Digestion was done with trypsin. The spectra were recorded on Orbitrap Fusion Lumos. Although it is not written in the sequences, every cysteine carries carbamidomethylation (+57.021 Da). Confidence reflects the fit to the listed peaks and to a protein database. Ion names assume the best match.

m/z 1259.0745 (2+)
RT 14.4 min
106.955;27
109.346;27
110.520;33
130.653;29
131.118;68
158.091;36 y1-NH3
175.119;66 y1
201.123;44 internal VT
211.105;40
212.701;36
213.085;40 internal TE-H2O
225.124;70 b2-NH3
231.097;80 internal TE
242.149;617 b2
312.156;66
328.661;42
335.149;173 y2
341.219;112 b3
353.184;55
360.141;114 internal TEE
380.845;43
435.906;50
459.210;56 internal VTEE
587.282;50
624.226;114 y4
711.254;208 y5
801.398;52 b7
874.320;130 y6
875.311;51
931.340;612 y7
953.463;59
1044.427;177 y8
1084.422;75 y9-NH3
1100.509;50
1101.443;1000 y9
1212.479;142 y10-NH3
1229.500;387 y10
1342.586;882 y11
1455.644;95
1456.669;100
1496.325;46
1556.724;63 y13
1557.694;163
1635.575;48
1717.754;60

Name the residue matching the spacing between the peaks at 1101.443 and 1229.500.
Measured gap 128.057 versus residue mass 128.059: a match to glutamine (Q).

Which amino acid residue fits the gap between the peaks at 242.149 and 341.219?
Subtraction gives 99.070, which matches the residue mass of valine (V) (99.068).

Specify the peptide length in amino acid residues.
The peptide is 21 residues long.

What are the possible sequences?
IQVTEETCTILQGLGYSCECR
Certainty: 99%